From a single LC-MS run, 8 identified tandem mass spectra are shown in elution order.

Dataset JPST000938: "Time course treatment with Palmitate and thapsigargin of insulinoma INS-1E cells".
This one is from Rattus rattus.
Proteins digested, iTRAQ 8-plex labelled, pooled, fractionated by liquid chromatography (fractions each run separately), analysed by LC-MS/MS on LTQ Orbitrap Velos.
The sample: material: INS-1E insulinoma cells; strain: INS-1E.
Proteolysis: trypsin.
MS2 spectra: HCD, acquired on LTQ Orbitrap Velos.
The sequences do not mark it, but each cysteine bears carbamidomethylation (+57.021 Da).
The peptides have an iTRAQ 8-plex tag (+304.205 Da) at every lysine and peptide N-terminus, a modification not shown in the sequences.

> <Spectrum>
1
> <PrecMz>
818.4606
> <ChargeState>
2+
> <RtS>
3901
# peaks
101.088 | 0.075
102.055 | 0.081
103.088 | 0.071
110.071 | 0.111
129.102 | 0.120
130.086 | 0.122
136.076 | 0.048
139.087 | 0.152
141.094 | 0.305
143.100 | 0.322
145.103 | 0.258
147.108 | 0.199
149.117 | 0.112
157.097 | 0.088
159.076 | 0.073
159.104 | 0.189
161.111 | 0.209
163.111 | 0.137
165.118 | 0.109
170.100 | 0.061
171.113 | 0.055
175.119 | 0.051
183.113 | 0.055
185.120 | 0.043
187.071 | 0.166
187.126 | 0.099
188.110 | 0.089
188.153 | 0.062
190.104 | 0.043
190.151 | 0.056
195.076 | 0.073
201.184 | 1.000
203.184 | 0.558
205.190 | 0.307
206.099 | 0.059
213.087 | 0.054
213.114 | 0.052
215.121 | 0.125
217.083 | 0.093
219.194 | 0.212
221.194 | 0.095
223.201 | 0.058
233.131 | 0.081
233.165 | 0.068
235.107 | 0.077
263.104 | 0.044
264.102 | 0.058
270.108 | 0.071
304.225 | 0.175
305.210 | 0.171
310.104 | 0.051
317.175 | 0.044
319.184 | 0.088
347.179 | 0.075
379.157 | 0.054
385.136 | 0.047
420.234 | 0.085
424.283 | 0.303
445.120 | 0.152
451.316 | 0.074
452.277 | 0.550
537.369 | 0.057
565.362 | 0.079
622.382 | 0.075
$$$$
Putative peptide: FLGETDFAK [90%]
Annotation: {"102.055": "E immonium", "305.210": "cleaved tag", "424.283": "a1+", "451.316": "y1+", "452.277": "b1+", "537.369": "a2+", "565.362": "b2+", "622.382": "b3+"}

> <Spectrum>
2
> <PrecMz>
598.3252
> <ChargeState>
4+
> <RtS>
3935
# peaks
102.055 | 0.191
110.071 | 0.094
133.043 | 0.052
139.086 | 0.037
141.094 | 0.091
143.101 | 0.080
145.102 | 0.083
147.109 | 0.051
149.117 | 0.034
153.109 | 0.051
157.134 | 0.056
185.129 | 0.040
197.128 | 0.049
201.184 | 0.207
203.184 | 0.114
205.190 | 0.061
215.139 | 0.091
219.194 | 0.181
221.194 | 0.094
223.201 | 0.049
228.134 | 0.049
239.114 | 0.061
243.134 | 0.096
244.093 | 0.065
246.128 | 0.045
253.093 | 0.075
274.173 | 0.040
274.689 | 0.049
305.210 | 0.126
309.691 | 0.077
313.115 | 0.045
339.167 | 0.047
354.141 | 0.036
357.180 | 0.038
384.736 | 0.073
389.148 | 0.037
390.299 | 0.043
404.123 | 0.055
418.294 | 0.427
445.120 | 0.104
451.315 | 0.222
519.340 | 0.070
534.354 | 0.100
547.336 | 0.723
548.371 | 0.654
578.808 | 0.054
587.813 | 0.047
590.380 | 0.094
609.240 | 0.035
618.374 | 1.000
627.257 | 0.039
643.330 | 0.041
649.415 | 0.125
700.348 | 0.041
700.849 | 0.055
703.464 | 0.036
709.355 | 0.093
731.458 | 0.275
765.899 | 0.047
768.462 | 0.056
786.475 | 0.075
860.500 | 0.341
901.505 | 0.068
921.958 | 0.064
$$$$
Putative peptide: LEALELNECIDHTPK [99%]
Annotation: {"102.055": "E immonium", "110.071": "H immonium", "133.043": "C(cam) immonium", "157.134": "internal AL-CO", "185.129": "internal AL", "215.139": "internal LE-CO", "228.134": "internal LN", "239.114": "internal HT", "243.134": "internal LE", "244.093": "internal NE", "253.093": "internal DH", "274.689": "y2++", "305.210": "cleaved tag", "339.167": "internal ELN-H2O", "354.141": "internal DHT", "357.180": "internal ELN", "384.736": "y4-H2O++", "389.148": "internal CID", "390.299": "a1+", "404.123": "internal NEC", "418.294": "b1+", "451.315": "y1+", "519.340": "a2+", "547.336": "b2+", "548.371": "y2+", "578.808": "y7-H2O++", "587.813": "y7++", "590.380": "a3+", "618.374": "b3+", "643.330": "y8-H2O++", "649.415": "y3+", "700.348": "y9-H2O++", "700.849": "y9-NH3++", "703.464": "a4+", "709.355": "y9++", "731.458": "b4+", "765.899": "y10++", "768.462": "y4-H2O+", "786.475": "y4+", "860.500": "b5+", "901.505": "y5+", "921.958": "b13++"}

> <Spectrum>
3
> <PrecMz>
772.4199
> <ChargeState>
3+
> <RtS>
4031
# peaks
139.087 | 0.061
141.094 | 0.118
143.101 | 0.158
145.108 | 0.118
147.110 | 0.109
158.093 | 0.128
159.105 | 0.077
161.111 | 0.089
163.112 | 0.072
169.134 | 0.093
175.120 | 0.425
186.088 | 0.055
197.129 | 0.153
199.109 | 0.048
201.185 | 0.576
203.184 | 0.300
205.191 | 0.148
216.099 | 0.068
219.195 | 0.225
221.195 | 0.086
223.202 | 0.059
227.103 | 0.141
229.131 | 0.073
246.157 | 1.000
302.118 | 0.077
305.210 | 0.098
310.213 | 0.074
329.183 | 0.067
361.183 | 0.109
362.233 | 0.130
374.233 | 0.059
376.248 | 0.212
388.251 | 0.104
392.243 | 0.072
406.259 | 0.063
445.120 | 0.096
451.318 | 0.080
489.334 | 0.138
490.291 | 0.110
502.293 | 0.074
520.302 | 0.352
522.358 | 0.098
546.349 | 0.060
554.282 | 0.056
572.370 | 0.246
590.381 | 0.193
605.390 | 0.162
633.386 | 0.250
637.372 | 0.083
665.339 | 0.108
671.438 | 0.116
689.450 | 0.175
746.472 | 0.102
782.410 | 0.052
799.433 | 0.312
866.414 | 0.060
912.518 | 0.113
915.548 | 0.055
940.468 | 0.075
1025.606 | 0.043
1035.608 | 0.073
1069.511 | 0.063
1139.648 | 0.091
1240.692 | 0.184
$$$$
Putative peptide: SSADSNLDDICKLLR [90%]
Annotation: {"158.093": "y1-NH3+", "175.120": "y1+", "305.210": "cleaved tag", "392.243": "b1+", "665.339": "b4+", "866.414": "b6+"}

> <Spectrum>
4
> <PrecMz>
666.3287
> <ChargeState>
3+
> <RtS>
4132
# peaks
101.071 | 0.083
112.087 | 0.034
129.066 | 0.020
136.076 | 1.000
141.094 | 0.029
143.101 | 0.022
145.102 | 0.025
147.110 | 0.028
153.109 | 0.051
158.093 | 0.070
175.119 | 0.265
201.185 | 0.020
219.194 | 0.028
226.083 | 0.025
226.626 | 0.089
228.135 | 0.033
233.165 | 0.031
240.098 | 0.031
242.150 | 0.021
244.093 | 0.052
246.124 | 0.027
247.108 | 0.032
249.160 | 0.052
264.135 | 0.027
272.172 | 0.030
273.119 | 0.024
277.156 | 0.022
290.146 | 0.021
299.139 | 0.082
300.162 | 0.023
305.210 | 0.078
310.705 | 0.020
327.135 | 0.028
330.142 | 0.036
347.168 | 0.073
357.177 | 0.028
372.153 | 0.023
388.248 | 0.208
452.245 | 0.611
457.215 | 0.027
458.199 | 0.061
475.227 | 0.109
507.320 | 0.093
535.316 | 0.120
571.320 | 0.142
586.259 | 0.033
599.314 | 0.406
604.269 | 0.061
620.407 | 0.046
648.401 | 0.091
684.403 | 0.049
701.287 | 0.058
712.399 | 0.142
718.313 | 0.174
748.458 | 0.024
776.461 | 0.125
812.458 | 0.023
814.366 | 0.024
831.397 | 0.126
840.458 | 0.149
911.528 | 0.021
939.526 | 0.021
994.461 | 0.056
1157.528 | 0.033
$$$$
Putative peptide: M[Oxidation]FLQYYLNEQGDR [99%]
Annotation: {"101.071": "Q immonium", "112.087": "R-NH3 immonium", "136.076": "Y immonium", "158.093": "y1-NH3+", "175.119": "y1+", "226.083": "internal NE-H2O", "228.135": "internal LN", "242.150": "internal LQ", "244.093": "internal NE", "249.160": "internal YL-CO", "273.119": "y2-NH3+", "277.156": "internal YL", "290.146": "y2+", "299.139": "internal YY-CO", "305.210": "cleaved tag", "327.135": "internal YY", "330.142": "y3-NH3+", "347.168": "y3+", "357.177": "internal LNE", "372.153": "internal NEQ", "452.245": "b1+", "457.215": "y4-H2O+", "458.199": "y4-NH3+", "475.227": "y4+", "535.316": "b2-CH4SO+", "571.320": "a2+", "586.259": "y5-H2O+", "599.314": "b2+", "604.269": "y5+", "648.401": "b3-CH4SO+", "684.403": "a3+", "701.287": "y6-NH3+", "712.399": "b3+", "718.313": "y6+", "776.461": "b4-CH4SO+", "812.458": "a4+", "814.366": "y7-NH3+", "831.397": "y7+", "840.458": "b4+", "939.526": "b5-CH4SO+", "994.461": "y8+", "1157.528": "y9+"}

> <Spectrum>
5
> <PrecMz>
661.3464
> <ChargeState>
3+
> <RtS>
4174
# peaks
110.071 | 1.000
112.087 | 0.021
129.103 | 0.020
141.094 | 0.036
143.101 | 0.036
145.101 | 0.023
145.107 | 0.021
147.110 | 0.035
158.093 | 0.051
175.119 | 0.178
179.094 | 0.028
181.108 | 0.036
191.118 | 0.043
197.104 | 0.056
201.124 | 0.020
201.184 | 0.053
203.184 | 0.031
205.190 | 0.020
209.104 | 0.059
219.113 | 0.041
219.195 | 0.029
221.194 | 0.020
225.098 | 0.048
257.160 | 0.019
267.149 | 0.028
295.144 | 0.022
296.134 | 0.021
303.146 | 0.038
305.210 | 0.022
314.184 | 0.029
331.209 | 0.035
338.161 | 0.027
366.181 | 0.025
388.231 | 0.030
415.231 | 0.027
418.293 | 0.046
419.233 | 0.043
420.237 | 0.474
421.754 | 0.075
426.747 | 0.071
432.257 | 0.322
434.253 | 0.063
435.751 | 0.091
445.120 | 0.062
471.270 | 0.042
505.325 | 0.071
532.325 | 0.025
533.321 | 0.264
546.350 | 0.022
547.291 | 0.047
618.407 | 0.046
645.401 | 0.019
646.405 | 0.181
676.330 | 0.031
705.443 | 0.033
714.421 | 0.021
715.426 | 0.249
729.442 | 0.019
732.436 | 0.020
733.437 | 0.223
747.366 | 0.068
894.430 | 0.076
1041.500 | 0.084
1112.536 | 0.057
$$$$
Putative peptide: DLLSHAFFAEDTGVR [99%]
Annotation: {"110.071": "H immonium", "112.087": "R-NH3 immonium", "158.093": "y1-NH3+", "175.119": "y1+", "181.108": "internal HA-CO", "191.118": "internal AF-CO", "197.104": "internal SH-CO", "201.124": "internal LS", "209.104": "internal HA", "219.113": "internal AF", "225.098": "internal SH", "257.160": "y2-NH3+", "267.149": "internal FF-CO", "295.144": "internal FF", "296.134": "internal SHA", "305.210": "cleaved tag", "314.184": "y3-NH3+", "331.209": "y3+", "366.181": "internal AFF", "415.231": "y4-NH3+", "420.237": "b1+", "426.747": "b5-H2O++", "432.257": "y4+", "435.751": "b5++", "471.270": "b6++", "505.325": "a2+", "533.321": "b2+", "547.291": "y5+", "618.407": "a3+", "646.405": "b3+", "676.330": "y6+", "705.443": "a4+", "715.426": "b4-H2O+", "733.437": "b4+", "747.366": "y7+", "894.430": "y8+", "1041.500": "y9+", "1112.536": "y10+"}

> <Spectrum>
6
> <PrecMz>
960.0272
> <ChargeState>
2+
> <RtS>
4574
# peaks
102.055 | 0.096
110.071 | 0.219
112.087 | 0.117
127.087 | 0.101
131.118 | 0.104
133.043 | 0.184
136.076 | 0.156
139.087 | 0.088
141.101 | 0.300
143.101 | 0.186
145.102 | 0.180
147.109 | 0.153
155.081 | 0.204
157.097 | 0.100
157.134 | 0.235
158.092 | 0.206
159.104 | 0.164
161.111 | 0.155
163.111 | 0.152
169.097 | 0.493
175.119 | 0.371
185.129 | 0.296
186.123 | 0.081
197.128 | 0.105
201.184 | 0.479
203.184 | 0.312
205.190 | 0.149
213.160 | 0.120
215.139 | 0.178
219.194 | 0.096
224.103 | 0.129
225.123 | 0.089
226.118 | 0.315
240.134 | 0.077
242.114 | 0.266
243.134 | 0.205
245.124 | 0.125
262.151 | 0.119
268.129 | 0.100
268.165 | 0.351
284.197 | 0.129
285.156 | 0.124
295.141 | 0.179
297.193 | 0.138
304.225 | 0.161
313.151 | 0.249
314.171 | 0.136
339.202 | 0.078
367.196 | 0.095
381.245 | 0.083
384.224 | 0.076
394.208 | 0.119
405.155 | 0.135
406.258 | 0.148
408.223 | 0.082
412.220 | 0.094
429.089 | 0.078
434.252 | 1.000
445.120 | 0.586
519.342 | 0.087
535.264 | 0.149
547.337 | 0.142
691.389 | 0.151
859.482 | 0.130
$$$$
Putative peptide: ELSGPAVLAIELCSR [99%]
Annotation: {"102.055": "E immonium", "112.087": "R-NH3 immonium", "133.043": "C(cam) immonium", "158.092": "y1-NH3+", "175.119": "y1+", "224.103": "internal SGP-H2O", "226.118": "internal GPA", "242.114": "internal SGP", "245.124": "y2-NH3+", "262.151": "y2+", "268.165": "internal PAV", "284.197": "internal AVL", "313.151": "internal SGPA", "314.171": "internal AIE", "381.245": "internal PAVL", "405.155": "y3-NH3+", "406.258": "a1+", "434.252": "b1+", "519.342": "a2+", "535.264": "y4+", "547.337": "b2+", "691.389": "b4+", "859.482": "b6+"}

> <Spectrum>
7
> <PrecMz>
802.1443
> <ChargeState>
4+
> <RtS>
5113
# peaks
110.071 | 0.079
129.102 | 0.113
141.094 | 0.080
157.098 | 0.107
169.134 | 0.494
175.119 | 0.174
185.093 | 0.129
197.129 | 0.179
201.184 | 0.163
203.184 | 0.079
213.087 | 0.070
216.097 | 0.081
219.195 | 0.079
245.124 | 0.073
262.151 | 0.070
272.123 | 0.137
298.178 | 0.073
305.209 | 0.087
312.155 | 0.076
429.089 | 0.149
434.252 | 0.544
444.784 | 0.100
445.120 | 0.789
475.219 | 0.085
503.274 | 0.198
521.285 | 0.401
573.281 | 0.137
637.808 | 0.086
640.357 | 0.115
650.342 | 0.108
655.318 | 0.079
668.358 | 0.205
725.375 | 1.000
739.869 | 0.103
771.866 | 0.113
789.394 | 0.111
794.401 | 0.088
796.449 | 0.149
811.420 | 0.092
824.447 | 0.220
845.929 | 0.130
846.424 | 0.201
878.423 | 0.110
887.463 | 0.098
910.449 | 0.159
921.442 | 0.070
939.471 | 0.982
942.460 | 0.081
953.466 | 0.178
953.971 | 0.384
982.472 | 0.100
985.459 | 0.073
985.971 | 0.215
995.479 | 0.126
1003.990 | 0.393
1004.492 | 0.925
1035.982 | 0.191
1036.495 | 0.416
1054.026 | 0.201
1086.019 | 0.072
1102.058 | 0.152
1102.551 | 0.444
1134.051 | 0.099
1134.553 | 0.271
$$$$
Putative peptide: ESFGVDPVTSQNVQYFLDRFYM[Oxidation]SR [90%]
Annotation: {"175.119": "y1+", "245.124": "y2-NH3+", "262.151": "y2+", "272.123": "internal GVD", "298.178": "internal PVT", "305.209": "cleaved tag", "312.155": "internal VDP", "434.252": "b1+", "503.274": "b2-H2O+", "521.285": "b2+", "640.357": "a3+", "650.342": "b3-H2O+", "655.318": "y5-CH4SO+", "668.358": "b3+", "725.375": "b4+", "796.449": "a5+", "811.420": "y6-CH4SO+", "824.447": "b5+", "921.442": "b6-H2O+", "939.471": "b6+", "953.466": "y15-CH4SO++", "953.971": "y15-CH4SO++ iso1", "985.459": "y15++", "1003.990": "y16-CH4SO++", "1004.492": "y16-CH4SO++ iso1", "1035.982": "y16++", "1036.495": "y16++ iso1", "1102.058": "y18-CH4SO++", "1134.051": "y18++"}

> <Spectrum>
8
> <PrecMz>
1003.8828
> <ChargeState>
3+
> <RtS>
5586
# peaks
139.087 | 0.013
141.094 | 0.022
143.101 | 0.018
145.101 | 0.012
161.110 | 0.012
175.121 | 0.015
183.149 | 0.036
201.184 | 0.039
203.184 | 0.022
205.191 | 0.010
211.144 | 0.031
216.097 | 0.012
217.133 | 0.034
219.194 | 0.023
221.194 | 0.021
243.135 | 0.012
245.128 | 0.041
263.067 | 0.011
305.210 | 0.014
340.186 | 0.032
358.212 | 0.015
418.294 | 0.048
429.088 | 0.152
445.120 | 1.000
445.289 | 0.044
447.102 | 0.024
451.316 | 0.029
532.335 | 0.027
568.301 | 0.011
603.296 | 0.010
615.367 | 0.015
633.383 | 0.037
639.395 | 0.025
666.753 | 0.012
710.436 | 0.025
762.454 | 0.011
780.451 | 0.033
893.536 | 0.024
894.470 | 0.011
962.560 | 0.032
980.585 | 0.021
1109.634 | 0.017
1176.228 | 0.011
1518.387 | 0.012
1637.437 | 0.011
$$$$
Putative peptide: INTFISFPLELDM[Oxidation]TPFLASTK [90%]
Annotation: {"305.210": "cleaved tag", "418.294": "b1+", "451.316": "y1+", "532.335": "b2+", "615.367": "b3-H2O+", "633.383": "b3+", "639.395": "y3+", "710.436": "y4+", "780.451": "b4+", "893.536": "b5+", "962.560": "b6-H2O+", "1109.634": "b7-H2O+"}